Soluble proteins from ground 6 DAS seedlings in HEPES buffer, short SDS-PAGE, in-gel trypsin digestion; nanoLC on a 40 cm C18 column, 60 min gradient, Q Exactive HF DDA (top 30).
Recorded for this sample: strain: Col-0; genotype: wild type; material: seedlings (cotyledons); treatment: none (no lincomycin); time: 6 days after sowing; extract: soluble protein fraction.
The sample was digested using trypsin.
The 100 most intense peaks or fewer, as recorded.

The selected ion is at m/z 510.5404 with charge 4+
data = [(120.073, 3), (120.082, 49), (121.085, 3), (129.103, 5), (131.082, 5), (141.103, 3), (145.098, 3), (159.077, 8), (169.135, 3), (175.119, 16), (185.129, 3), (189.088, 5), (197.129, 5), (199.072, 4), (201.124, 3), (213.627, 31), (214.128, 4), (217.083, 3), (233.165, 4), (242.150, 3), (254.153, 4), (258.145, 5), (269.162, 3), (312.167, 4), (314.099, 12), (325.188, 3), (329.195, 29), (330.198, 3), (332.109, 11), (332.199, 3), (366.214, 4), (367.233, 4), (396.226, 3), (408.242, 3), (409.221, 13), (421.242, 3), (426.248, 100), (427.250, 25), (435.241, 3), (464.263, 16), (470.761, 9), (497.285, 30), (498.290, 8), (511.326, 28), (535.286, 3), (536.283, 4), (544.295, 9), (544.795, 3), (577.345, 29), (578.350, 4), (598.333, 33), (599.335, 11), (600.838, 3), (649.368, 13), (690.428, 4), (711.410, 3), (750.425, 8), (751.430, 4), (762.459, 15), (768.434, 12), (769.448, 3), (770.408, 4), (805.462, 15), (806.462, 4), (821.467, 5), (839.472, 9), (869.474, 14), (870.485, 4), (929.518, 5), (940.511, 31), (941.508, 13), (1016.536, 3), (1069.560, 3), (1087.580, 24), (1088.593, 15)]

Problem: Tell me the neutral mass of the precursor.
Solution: 2038.132 Da = 4 × (m/z − 1.00728).

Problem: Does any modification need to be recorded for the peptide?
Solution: No, none to report.

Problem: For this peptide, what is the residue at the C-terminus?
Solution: The residue is arginine (R).

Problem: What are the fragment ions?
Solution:
120.082,imm. F
121.085,imm. F iso1
131.082,a2+
159.077,b2+
169.135,int(PV-CO)
175.119,y1+
185.129,int(IA)
197.129,int(PV)
213.627,y4++
214.128,y4++ iso1
242.150,int(IAG)
258.145,int(EK)
312.167,y3-NH3+
329.195,y3+
330.198,y3+ iso1
332.199,int(AFI)
367.233,int(PVVA)
409.221,y4-NH3+
426.248,y4+
427.250,y4+ iso1
435.241,b9++
470.761,b10++
497.285,y5+
498.290,y5+ iso1
535.286,b11-H2O++
544.295,b11++
544.795,b11++ iso1
598.333,y6+
599.335,y6+ iso1
600.838,b12++
711.410,y7+
750.425,y8-H2O+
751.430,y8-H2O+ iso1
768.434,y8+
770.408,b8+
821.467,y9-H2O+
839.472,y9+
869.474,b9+
870.485,b9+ iso1
940.511,b10+
941.508,b10+ iso1
1069.560,b11-H2O+
1087.580,b11+
1088.593,b11+ iso1

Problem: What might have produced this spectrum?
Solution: ASGTEKPVVAFIAGLTAPPGR
How sure: confident

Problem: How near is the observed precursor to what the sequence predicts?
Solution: The expected m/z is 510.5376, making the error +5.6 ppm.